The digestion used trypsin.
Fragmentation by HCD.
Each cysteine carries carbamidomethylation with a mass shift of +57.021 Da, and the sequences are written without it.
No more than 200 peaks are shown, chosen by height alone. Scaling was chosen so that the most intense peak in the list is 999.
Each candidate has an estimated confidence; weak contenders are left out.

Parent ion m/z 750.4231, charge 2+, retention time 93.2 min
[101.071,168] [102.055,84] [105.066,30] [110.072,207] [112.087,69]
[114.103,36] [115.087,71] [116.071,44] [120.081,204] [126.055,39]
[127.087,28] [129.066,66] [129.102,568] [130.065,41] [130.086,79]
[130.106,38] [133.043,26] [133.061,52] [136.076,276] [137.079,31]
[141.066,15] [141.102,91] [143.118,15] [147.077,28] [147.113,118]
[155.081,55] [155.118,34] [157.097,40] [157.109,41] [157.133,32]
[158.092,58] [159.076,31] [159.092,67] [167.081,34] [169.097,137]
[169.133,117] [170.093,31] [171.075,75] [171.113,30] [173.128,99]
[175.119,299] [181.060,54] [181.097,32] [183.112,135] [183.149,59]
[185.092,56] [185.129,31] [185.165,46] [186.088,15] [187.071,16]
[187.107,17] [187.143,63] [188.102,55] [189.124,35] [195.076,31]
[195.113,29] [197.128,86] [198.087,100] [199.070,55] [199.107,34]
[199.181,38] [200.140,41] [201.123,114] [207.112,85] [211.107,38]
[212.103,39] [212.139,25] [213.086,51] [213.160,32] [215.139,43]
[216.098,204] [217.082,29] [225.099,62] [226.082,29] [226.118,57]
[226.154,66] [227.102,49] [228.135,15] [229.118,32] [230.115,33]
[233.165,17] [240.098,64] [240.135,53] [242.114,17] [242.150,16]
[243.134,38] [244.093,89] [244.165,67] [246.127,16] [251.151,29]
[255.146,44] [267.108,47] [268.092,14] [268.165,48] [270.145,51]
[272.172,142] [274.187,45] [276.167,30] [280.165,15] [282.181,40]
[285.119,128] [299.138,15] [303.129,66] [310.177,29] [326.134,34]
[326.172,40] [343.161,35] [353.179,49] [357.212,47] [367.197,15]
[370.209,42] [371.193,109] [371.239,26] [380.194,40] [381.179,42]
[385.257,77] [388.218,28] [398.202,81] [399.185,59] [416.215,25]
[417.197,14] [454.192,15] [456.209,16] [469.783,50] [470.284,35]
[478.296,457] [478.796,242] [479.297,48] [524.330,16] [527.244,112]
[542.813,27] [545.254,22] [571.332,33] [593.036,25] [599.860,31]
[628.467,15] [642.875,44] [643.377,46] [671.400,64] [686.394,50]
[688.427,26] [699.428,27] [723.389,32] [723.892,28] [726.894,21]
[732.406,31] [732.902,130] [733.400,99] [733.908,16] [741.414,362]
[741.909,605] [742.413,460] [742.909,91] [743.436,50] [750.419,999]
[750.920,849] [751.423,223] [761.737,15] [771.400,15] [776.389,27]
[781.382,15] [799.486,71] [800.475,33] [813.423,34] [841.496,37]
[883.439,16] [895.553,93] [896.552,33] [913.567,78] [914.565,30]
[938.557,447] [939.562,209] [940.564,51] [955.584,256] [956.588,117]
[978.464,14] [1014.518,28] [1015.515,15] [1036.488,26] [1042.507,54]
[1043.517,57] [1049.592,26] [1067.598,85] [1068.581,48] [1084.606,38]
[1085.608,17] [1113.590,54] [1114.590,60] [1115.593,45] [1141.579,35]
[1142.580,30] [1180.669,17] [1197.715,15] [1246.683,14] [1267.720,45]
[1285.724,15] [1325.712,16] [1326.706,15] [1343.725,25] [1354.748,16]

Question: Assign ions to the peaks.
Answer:
y1 175.119
y2 272.172
y3 385.257
y5 688.427
y8 955.584
y8(2+) 478.296
y9(2+) 542.813
y10 1197.715
y11(2+) 642.875
y12(2+) 686.394
b2 216.098
b3 303.129
b4 416.215
b5 545.254
b12 1325.712
y1-H2O 157.109
y1-NH3 158.092
y2-NH3 255.146
y4-NH3 524.330
y5-NH3 671.400
y7-NH3 841.496
y8-NH3 938.557
y8-NH3(2+) 469.783
y9-NH3 1067.598
y11-NH3 1267.720
y12-NH3 1354.748
b2-H2O 198.087
b2-NH3 199.070
b3-H2O 285.119
b4-H2O 398.202
b4-NH3 399.185
b5-H2O 527.244
a1 101.071
a2 188.102
a4 388.218
precursor-H2O(2+) 741.414
precursor-NH3(2+) 741.909
precursor(2+) 750.419
internal-VA-CO 143.118
internal-PV-CO 169.133
internal-VA 171.113
internal-SL-CO 173.128
internal-SL-H2O 183.112
internal-PV 197.128
internal-EP-CO 199.107
internal-SL 201.123
internal-LE-CO 215.139
internal-EP 227.102
internal-LE 243.134
internal-PVA 268.165
internal-EPV 326.172
internal-SSLE 417.197
internal-PVAFR 571.332
imm(E) 102.055
imm(R-NH3) 112.087
imm(F) 120.081
y8-NH3(2+)+i 470.284
y8(2+)+i 478.796
y8(2+)+2i 479.297
y11(2+)+i 643.377
precursor-NH3(2+)+i 742.413
precursor-NH3(2+)+2i 742.909
precursor(2+)+i 750.920
precursor(2+)+2i 751.423
y8-NH3+i 939.562
y8-NH3+2i 940.564
y8+i 956.588
b12+i 1326.706

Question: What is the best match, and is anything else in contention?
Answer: QSSLEPVAFRLPR (99%)

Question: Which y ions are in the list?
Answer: y1, y2, y3, y5, y8, y9, y10, y11 and y12.

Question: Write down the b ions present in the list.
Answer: b2, b3, b4, b5 and b12.